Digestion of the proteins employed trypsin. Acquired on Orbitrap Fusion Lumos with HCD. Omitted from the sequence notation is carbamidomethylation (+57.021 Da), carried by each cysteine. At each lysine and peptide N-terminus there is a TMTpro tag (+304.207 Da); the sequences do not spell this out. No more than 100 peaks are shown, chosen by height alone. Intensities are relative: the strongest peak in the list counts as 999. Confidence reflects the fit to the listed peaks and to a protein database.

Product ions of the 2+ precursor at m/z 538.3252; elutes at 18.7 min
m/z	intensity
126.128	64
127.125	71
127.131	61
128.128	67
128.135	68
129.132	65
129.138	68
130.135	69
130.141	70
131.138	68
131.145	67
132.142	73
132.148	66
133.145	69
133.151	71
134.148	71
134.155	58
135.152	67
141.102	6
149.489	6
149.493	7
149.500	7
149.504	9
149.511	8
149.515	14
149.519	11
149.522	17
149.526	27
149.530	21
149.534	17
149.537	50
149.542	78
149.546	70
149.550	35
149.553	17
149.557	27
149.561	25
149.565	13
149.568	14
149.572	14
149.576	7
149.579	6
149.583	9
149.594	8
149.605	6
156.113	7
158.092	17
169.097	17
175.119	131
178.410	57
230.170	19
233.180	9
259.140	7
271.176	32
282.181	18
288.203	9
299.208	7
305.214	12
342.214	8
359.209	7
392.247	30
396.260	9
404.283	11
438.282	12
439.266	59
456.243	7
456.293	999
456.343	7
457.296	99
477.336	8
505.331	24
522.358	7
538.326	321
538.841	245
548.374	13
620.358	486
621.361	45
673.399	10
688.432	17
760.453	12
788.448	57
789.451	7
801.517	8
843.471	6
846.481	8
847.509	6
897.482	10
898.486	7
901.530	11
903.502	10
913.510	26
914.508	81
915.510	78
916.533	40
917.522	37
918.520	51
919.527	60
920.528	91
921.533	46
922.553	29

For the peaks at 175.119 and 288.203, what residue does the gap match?
With a residue mass of 113.084, leucine or isoleucine (L/I) matches the gap of 113.084.

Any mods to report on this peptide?
None to report.

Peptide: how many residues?
Its length is 7 residues.

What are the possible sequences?
SIDPALR
How sure: probable
Alternative assignments: SLDPALR (outside chance)
I/L variants: identical fragment masses.

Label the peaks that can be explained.
reporter	126.128
reporter	127.125
reporter	127.131
reporter	128.128
reporter	128.135
reporter	129.132
reporter	129.138
reporter	130.135
reporter	130.141
reporter	131.138
reporter	131.145
reporter	132.142
reporter	132.148
reporter	133.145
reporter	133.151
reporter	134.148
reporter	134.155
reporter	135.152
internal-PA-CO	141.102
y1-NH3	158.092
internal-PA	169.097
y1	175.119
y2-NH3	271.176
internal-PAL	282.181
y2	288.203
tag ion	305.214
y3-NH3	342.214
b1	392.247
y4-H2O	438.282
y4-NH3	439.266
y4	456.293
y4 iso1	457.296
a2	477.336
b2	505.331
precursor++	538.326
b3	620.358
b3 iso1	621.361
a5	760.453
b5	788.448
b5 iso1	789.451
b6	901.530

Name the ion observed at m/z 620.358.
m/z 620.358 = b3; the first 3 residues (SID), charge 1+.

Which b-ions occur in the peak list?
b1, b2, b3, b5 and b6.

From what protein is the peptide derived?
ATPase family AAA domain-containing protein 2B (ATAD2B, Q9ULI0), residues 553 to 559 (shared; other genes: 3).